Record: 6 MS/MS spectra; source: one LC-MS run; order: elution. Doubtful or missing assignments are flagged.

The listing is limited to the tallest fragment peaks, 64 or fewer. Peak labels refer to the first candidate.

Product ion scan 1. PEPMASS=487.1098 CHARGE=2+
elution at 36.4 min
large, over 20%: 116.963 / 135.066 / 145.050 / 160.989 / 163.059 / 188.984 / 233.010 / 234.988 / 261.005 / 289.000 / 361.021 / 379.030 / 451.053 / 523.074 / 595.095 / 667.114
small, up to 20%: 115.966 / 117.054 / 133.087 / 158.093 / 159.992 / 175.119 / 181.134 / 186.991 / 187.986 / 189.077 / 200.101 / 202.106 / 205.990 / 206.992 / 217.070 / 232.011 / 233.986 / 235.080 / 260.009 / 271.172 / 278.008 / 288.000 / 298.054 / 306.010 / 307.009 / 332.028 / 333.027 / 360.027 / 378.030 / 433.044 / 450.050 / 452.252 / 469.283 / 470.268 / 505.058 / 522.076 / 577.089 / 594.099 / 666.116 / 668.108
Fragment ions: nothing assigned
Top candidate: none found
Observed mass: 972.205 Da

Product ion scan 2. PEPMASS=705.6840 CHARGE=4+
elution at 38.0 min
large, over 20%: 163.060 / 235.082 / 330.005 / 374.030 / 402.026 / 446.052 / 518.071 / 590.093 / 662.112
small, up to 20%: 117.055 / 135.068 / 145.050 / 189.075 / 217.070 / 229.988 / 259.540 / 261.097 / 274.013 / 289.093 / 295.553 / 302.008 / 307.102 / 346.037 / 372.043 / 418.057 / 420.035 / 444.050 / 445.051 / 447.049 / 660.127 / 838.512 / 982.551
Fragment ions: nothing assigned
Top candidate: no confident match
Observed mass: 2818.707 Da

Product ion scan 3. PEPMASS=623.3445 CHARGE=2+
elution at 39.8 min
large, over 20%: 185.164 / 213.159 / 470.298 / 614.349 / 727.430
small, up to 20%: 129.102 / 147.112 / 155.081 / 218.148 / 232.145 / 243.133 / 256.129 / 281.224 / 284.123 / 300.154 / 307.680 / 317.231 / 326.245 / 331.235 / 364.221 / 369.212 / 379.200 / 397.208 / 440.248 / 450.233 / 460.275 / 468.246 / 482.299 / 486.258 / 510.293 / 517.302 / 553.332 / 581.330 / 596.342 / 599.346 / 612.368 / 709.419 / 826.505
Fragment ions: 147.112 y1 +K | 218.148 y2 +A | 331.235 y3 +I | 460.275 y4 +E | 517.302 y5 +G | 614.349 y6 +P | 307.680 y6(2+) | 129.102 y1-H2O | 596.342 y6-H2O | 440.248 b4-CH4SO | 284.123 int(PGE) | 300.154 int(GEI) | 397.208 int(PGEI) | 468.246 int(PGEIA)
Top candidate: KDM(+15.99)IKPGEIAK
Estimated confidence: 0.75
Observed mass: 1244.674 Da

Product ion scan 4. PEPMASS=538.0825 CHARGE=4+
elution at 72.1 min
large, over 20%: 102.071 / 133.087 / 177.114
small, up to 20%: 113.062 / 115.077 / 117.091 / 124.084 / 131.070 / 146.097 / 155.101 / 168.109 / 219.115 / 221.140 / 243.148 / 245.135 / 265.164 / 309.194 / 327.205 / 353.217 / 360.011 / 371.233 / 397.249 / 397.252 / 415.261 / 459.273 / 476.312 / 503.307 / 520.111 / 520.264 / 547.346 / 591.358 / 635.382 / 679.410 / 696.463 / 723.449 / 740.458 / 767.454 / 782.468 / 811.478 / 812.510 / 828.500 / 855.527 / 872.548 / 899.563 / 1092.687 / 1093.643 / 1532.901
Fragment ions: nothing assigned
Top candidate: not identified
Observed mass: 2148.301 Da

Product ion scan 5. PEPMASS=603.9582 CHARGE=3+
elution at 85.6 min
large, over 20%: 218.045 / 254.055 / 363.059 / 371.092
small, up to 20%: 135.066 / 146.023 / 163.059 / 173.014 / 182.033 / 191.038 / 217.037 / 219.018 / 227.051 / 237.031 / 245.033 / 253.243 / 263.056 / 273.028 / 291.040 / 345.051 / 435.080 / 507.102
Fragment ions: nothing assigned
Top candidate: unidentified
Observed mass: 1808.853 Da

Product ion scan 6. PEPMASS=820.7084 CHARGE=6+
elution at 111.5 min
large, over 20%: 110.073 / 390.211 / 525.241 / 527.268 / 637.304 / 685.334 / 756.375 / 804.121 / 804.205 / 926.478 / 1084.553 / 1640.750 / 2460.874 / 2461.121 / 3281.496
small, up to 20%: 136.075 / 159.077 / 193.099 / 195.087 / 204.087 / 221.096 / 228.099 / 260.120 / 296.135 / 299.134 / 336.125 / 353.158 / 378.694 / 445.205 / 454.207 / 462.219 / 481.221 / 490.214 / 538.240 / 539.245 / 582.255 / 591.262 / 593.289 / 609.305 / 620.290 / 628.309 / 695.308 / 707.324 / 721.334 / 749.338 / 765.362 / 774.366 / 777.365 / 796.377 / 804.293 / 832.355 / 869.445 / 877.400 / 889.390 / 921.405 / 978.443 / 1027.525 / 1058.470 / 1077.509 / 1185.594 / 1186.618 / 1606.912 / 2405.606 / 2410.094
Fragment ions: nothing assigned
Top candidate: unknown
Observed mass: 4918.207 Da

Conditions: Embryos from imbibed half-grains were extracted in 8 M urea, digested with Lys-C and trypsin, and SDB-XC desalted. Phosphopeptides were enriched by HAMMOC titania tips and analysed by LC-MS/MS on a TripleTOF 5600. Conditions of this sample: organism: Hordeum vulgare; strain: Golden Promise; material: embryo; extract: phosphopeptide enrichment (HAMMOC, titania). Proteolysis: trypsin. Instrument = TripleTOF 5600.